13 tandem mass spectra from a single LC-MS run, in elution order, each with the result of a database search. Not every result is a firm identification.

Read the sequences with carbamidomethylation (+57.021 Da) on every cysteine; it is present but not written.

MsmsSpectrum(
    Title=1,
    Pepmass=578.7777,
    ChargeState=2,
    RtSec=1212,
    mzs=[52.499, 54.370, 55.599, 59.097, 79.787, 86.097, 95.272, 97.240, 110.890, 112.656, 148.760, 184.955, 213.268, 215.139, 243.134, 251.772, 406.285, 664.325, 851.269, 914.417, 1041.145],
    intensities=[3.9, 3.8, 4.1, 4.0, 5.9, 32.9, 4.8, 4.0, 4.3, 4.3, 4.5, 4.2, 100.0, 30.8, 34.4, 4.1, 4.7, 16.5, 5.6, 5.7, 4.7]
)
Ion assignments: 664.325 y8, 914.417 y10 +SY, 243.134 b2 +IE, 215.139 a2, 86.097 immonium L/I
Suggested sequence: IESYGSGSGATK
Match confidence: toss-up, 60%
Other contenders: something else, toss-up, 40%

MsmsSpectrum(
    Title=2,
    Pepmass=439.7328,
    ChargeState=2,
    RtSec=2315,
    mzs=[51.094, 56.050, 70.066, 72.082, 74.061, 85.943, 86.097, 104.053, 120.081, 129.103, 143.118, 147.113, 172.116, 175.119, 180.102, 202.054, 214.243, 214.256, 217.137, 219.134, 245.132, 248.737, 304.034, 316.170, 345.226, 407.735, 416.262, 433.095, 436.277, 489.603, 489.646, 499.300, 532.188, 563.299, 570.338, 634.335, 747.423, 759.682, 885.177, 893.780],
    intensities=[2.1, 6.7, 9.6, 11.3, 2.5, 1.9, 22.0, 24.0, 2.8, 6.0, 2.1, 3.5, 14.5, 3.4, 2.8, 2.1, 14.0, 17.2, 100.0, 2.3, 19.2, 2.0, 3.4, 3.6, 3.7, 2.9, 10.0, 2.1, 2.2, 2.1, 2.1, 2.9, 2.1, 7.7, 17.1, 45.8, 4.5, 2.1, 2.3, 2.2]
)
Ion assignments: 175.119 y1 +R, 345.226 y3 +GL, 416.262 y4 +A, 563.299 y5 +M(ox), 634.335 y6 +A, 747.423 y7 +I, 245.132 b2 +MI, 316.170 b3 +A, 499.300 y5-64, 570.338 y6-64, 217.137 a2, 407.735 precursor-64(2+), 86.097 immonium L/I, 104.053 immonium M
Suggested sequence: MIAM(ox)AGLR
Match confidence: near certain, 99%
PTMs: oxidation on M4; Calculated monoisotopic mass: 877.4514 Da; From protein: Nuclease I (CNAG_00264, J9VDQ8); Taxon: Cryptococcus neoformans

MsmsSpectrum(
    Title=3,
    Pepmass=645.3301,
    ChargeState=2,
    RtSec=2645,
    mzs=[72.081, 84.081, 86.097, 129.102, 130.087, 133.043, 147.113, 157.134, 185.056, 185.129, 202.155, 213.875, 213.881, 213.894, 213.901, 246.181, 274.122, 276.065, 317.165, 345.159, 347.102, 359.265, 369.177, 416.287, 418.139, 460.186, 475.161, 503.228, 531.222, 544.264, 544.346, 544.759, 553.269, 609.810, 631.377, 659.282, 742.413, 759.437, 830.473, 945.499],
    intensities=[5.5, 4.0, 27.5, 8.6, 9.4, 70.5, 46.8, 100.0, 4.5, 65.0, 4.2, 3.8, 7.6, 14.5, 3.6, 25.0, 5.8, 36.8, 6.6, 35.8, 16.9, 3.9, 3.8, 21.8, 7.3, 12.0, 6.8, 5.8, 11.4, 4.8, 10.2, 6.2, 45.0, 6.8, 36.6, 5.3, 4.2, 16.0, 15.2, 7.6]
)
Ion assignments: 147.113 y1 +K, 246.181 y2 +V, 359.265 y3 +L, 416.287 y4 +G, 544.346 y5 +Q, 631.377 y6 +S, 759.437 y7 +Q, 830.473 y8 +A, 945.499 y9 +D, 553.269 y10(2+) +C, 609.810 y11(2+) +L, 185.129 b2 +AL, 345.159 b3 +C, 460.186 b4 +D, 531.222 b5 +A, 659.282 b6 +Q, 129.102 y1-18, 130.087 y1-17, 742.413 y7-17, 544.264 y10-18(2+), 544.759 y10-17(2+), 157.134 a2, 317.165 a3, 503.228 a5, 274.122 int. LC, 276.065 int. CD, 347.102 int. CDA, 475.161 int. CDAQ, 72.081 immonium V, 84.081 immonium K-17, 86.097 immonium L/I, 133.043 immonium C(cam)
Suggested sequence: ALCDAQSQGLVK
Match confidence: near certain, 99%
PTMs: only the fixed ones; Calculated monoisotopic mass: 1288.6445 Da; From protein: Aldo-keto reductase (CNAG_07801, J9VRB4); Taxon: Cryptococcus neoformans

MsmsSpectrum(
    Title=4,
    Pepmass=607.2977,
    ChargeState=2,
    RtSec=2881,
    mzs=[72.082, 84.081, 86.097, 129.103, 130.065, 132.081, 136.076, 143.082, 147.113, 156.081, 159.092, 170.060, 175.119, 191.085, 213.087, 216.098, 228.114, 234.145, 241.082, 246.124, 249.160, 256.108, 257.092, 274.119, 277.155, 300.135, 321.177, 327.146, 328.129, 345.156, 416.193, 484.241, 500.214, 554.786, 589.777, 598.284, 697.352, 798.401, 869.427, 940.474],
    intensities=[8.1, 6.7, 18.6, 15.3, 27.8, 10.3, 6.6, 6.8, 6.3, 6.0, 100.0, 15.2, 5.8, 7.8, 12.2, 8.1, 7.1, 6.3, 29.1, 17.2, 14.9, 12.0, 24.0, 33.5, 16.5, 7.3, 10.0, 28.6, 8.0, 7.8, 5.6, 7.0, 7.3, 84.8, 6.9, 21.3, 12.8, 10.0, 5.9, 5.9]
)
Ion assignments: 147.113 y1 +K, 234.145 y2 +S, 321.177 y3 +S, 484.241 y4 +Y, 598.284 y5 +N, 697.352 y6 +V, 798.401 y7 +T, 940.474 y9 +AA, 274.119 b2 +WS, 345.156 b3 +A, 416.193 b4 +A, 129.103 y1-18, 256.108 b2-18, 327.146 b3-18, 246.124 a2, 143.082 int. AA, 72.082 immonium V, 84.081 immonium K-17, 136.076 immonium Y, 159.092 immonium W
Suggested sequence: WSAATVNYSSK
Match confidence: near certain, 99%
PTMs: none; Calculated monoisotopic mass: 1212.5775 Da; From protein: aldehyde dehydrogenase (NAD(+)) (CNAG_00735, J9VME7); Taxon: Cryptococcus neoformans

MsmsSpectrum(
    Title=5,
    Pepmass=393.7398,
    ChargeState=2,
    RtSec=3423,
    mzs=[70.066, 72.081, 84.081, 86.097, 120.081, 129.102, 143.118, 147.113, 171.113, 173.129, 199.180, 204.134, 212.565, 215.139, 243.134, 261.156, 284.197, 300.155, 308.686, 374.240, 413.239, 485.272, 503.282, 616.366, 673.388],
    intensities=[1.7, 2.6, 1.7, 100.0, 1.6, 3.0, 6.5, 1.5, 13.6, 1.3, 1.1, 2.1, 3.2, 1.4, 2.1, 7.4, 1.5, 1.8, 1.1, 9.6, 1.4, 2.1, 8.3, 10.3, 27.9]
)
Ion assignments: 147.113 y1 +K, 204.134 y2 +G, 261.156 y3 +G, 374.240 y4 +L, 503.282 y5 +E, 616.366 y6 +L, 308.686 y6(2+), 673.388 y7 +G, 171.113 b2 +LG, 284.197 b3 +L, 413.239 b4 +E, 129.102 y1-18, 485.272 y5-18, 143.118 a2, 215.139 int. LE-28, 243.134 int. LE, 300.155 int. GLE, 84.081 immonium K-17, 86.097 immonium L/I
Suggested sequence: LGLELGGK
Match confidence: near certain, 99%
PTMs: none; Calculated monoisotopic mass: 785.4647 Da; From protein: Uncharacterized protein (CNAG_02422, J9VLS7); Taxon: Cryptococcus neoformans

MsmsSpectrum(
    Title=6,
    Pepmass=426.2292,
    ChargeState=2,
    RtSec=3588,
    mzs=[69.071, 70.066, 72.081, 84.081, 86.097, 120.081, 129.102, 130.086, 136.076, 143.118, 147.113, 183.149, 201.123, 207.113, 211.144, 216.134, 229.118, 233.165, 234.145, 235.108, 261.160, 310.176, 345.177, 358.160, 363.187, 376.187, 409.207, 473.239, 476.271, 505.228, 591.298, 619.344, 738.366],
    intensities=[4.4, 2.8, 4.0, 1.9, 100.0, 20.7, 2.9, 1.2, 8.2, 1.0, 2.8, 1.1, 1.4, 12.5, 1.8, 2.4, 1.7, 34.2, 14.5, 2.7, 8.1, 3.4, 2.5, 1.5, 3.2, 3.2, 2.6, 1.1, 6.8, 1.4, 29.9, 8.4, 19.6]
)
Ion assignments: 147.113 y1 +K, 234.145 y2 +S, 363.187 y3 +E, 476.271 y4 +L, 591.298 y5 +D, 738.366 y6 +F, 261.160 b2 +IF, 376.187 b3 +D, 129.102 y1-18, 130.086 y1-17, 216.134 y2-18, 345.177 y3-18, 233.165 a2, 201.123 int. DL-28, 229.118 int. DL, 358.160 int. DLE, 505.228 int. FDLE, 84.081 immonium K-17, 86.097 immonium L/I, 120.081 immonium F
Suggested sequence: IFDLESK
Match confidence: near certain, 99%
PTMs: none; Calculated monoisotopic mass: 850.4436 Da; From protein: Guanine nucleotide-binding protein subunit beta-like protein (CNAG_05465, J9W3X8); Taxon: Cryptococcus neoformans

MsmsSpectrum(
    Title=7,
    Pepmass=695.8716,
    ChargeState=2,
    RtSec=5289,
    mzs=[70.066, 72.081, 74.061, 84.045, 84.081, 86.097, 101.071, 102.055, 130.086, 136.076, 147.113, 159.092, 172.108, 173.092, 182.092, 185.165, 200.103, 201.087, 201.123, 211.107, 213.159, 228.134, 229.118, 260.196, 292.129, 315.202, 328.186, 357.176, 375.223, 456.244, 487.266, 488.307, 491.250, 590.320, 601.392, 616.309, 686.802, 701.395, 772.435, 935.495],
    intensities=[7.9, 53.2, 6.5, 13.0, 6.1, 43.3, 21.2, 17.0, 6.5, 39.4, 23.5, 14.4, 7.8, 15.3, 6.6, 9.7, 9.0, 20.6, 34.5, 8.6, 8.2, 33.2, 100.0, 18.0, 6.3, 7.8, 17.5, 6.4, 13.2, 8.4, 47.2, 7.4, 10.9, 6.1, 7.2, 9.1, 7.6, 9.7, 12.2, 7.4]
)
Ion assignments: 147.113 y1 +K, 487.266 y4 +PGW, 701.395 y6 +TL, 772.435 y7 +A, 935.495 y8 +Y, 229.118 b2 +VE, 328.186 b3 +V, 456.244 b4 +Q, 130.086 y1-17, 211.107 b2-18, 201.123 a2, 173.092 int. AT, 228.134 int. VQ, 292.129 int. QY, 357.176 int. EVQ, 70.066 immonium P, 72.081 immonium V, 74.061 immonium T, 84.045 immonium E-18, 84.081 immonium K-17, 86.097 immonium L/I, 101.071 immonium Q, 102.055 immonium E, 136.076 immonium Y, 159.092 immonium W
Suggested sequence: VEVQYATLPGWK
Match confidence: near certain, 99%
PTMs: none; Calculated monoisotopic mass: 1389.7293 Da; From protein: Adenylosuccinate synthetase (CNAG_02858, J9VI09); Taxon: Cryptococcus neoformans

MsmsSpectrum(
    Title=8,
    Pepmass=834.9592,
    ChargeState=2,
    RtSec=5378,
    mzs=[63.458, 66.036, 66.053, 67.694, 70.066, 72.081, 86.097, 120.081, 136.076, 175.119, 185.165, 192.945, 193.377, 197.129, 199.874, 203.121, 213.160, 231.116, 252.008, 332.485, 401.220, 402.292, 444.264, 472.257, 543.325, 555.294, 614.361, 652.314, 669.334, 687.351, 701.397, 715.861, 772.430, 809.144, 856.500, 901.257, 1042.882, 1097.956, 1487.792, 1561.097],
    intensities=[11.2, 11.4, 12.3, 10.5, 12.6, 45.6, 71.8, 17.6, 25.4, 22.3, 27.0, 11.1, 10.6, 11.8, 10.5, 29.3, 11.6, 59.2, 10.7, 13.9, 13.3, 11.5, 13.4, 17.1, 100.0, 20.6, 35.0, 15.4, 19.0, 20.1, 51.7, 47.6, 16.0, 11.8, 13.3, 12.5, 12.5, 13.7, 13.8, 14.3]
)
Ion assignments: 175.119 y1 +R, 543.325 y5, 614.361 y6 +A, 701.397 y7 +S, 772.430 y8 +A, 231.116 b2 +VM, 401.220 b4 +LG, 472.257 b5 +A, 687.351 b7 +TN, 555.294 b6-18, 669.334 b7-18, 203.121 a2, 444.264 a5, 70.066 immonium P, 72.081 immonium V, 86.097 immonium L/I
Suggested sequence: VMLGATNPLASAPGTIR
Match confidence: near certain, 99%
PTMs: none; Calculated monoisotopic mass: 1667.9029 Da; From protein: Nucleoside diphosphate kinase (CNAG_02285, J9VM42); Taxon: Cryptococcus neoformans

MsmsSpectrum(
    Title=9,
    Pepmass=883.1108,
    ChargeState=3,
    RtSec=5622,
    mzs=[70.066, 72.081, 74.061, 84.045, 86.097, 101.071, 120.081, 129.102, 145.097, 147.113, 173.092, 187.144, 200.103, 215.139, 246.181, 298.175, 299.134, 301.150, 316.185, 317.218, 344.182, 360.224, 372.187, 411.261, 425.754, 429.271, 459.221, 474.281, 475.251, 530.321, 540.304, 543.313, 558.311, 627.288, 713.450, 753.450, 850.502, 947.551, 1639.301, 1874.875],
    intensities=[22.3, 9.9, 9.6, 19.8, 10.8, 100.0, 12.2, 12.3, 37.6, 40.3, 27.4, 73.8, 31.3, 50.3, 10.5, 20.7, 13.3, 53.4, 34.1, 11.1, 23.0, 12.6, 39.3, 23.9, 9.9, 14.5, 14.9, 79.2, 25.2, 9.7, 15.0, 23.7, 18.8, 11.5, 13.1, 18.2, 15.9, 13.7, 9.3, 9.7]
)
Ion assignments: 147.113 y1 +K, 74.061 y1(2+), 317.218 y3 +GI, 543.313 y5 +PE, 753.450 y7 +PL, 850.502 y8 +P, 425.754 y8(2+), 947.551 y9 +P, 474.281 y9(2+), 173.092 b2 +TA, 301.150 b3 +Q, 372.187 b4 +A, 459.221 b5 +S, 129.102 y1-18, 627.288 b6-18, 145.097 a2, 200.103 int. AQ, 70.066 immonium P, 72.081 immonium V, 84.045 immonium E-18, 86.097 immonium L/I, 101.071 immonium Q, 120.081 immonium F
Suggested sequence: TAQASWAEQHVFETNPPPLPEGIK
Match confidence: very likely, 90%
PTMs: none; Calculated monoisotopic mass: 2646.3078 Da; From protein: leucine--tRNA ligase (CNAG_06123, J9VVR3); Taxon: Cryptococcus neoformans

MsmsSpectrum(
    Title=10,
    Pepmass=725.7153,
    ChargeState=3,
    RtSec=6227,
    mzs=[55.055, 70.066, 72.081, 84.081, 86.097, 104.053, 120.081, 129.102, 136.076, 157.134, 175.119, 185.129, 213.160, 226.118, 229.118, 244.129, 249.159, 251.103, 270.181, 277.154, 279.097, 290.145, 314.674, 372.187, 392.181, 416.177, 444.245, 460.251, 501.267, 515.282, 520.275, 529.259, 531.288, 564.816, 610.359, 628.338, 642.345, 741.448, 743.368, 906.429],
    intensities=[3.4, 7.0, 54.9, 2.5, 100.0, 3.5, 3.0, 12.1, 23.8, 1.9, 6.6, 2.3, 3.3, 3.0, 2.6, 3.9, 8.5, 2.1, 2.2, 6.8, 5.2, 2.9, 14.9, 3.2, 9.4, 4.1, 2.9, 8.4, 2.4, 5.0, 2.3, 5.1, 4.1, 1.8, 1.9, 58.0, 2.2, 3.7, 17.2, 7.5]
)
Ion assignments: 175.119 y1 +R, 290.145 y2 +D, 460.251 y4 +GL, 531.288 y5 +A, 628.338 y6 +P, 314.674 y6(2+), 743.368 y7 +D, 372.187 y7(2+), 906.429 y8 +Y, 244.129 b2 +DK, 444.245 b4 +TV, 515.282 b5 +A, 741.448 b7 +II, 226.118 b2-18, 610.359 b6-18, 520.275 b11-18(2+), 157.134 int. AI-28, 185.129 int. AI, 213.160 int. VL, 229.118 int. ID, 249.159 int. LY-28, 251.103 int. YD-28, 270.181 int. GVL, 277.154 int. LY, 279.097 int. YD, 392.181 int. LYD, 70.066 immonium P, 72.081 immonium V, 84.081 immonium K-17, 86.097 immonium L/I, 136.076 immonium Y
Suggested sequence: DKTVAIIDGSGVLYDPAGLDR
Match confidence: near certain, 99%
PTMs: none; Calculated monoisotopic mass: 2174.1219 Da; From protein: NAD-specific glutamate dehydrogenase (CNAG_00879, J9VU39); Taxon: Cryptococcus neoformans

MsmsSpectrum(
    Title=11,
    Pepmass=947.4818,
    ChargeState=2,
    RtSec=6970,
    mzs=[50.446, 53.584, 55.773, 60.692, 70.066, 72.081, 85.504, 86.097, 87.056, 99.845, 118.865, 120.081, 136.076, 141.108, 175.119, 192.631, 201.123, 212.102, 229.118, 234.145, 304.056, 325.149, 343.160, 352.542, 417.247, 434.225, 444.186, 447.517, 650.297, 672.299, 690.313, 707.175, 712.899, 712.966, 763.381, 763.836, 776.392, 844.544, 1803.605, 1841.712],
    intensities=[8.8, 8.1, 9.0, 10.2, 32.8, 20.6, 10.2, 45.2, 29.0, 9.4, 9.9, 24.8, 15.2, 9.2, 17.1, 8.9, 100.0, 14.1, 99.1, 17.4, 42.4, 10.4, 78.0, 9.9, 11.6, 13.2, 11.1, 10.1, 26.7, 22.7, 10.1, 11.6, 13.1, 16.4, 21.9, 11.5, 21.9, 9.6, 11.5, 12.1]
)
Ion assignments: 234.145 y2 +SK, 434.225 y4 +EA, 650.297 y6 +SE, 763.381 y7 +L, 776.392 y14(2+), 229.118 b2 +DI, 343.160 b3 +N, 690.313 b6 +PSY, 325.149 b3-18, 672.299 b6-18, 201.123 a2, 212.102 int. NP, 70.066 immonium P, 72.081 immonium V, 86.097 immonium L/I, 87.056 immonium N, 136.076 immonium Y
Suggested sequence: DINPSYVQTILSEEASK
Match confidence: very likely, 90%
PTMs: none; Calculated monoisotopic mass: 1892.9367 Da; From protein: Malate synthase (CNAG_05653, J9W232); Taxon: Cryptococcus neoformans

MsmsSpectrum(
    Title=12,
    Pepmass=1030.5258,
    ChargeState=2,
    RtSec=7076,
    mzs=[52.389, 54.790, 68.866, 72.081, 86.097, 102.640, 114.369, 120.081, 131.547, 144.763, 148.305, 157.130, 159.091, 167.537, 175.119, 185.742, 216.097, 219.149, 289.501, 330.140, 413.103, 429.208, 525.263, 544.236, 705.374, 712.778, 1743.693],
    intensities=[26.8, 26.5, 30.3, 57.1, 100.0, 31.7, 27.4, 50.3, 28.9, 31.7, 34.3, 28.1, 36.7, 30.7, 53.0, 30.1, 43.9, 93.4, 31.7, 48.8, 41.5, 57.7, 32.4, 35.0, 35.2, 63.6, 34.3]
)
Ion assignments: 175.119 y1 +R, 705.374 y6, 216.097 b2 +TN, 330.140 b3 +N, 429.208 b4 +V, 544.236 b5 +D, 72.081 immonium V, 86.097 immonium L/I
Suggested sequence: TNNVDTLVQLADAGM(ox)NIVR
Match confidence: very likely, 90%
PTMs: oxidation on M15; Calculated monoisotopic mass: 2059.0368 Da; From protein: Pyruvate kinase (CNAG_01820, J9VX99); Taxon: Cryptococcus neoformans

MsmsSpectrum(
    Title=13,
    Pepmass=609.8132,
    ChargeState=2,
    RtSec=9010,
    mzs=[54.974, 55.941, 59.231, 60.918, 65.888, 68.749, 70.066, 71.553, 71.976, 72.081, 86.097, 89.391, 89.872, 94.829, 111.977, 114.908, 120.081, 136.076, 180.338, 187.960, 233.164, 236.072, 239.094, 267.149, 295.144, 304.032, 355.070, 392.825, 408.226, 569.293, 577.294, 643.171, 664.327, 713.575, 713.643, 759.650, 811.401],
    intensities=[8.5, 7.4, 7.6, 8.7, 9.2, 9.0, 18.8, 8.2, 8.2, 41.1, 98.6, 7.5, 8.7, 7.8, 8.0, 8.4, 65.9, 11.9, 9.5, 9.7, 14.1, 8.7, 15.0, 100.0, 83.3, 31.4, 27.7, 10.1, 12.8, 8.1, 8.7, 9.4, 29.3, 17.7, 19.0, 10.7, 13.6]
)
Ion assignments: 577.294 y5, 664.327 y6 +S, 811.401 y7 +F, 295.144 b2 +FF, 408.226 b3 +L, 267.149 a2, 70.066 immonium P, 86.097 immonium L/I, 120.081 immonium F
Suggested sequence: FFLFSPFGEK
Match confidence: very likely, 90%
PTMs: none; Calculated monoisotopic mass: 1217.6121 Da; From protein: FAS1 domain-containing protein (CNAG_02685, J9VHV3); Taxon: Cryptococcus neoformans

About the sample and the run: The sample was sourced from Cryptococcus neoformans VNI. Conditions of this sample: strain: clinical isolate 2807 (VNI); material: cytoplasmic protein extract of yeast cells; medium: minimal medium. Digestion enzyme: trypsin. Recorded on Q Exactive HF.